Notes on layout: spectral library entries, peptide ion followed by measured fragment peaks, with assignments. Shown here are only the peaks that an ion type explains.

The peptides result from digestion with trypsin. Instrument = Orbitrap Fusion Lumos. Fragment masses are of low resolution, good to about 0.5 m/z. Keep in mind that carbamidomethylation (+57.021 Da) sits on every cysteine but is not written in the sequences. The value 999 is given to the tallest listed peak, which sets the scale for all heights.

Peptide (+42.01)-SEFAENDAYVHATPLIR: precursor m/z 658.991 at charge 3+
102.21 275 a1
110.18 371 imm H
120.24 817 imm F
136.21 421 imm Y
175.24 466 y1
201.17 308 y3++
231.19 977 a2
259.17 948 b2
404.52 531 y7++
406.29 231 b3
453.73 228 b8++ or y8++
498.43 494 y4
499.41 192 y4 isotope
535.67 223 y9++ or b9++
570.79 259 y10++
588.39 208 b5-H2O
599.44 401 y5
670.46 626 y6
671.45 273 y6 isotope
685.70 531 y12++
785.38 199 y14++
807.58 999 y7
808.51 527 y7 isotope
906.60 430 y8
907.68 293 y8 isotope
1069.67 210 y9
Confidence in the match: fairly high, 85%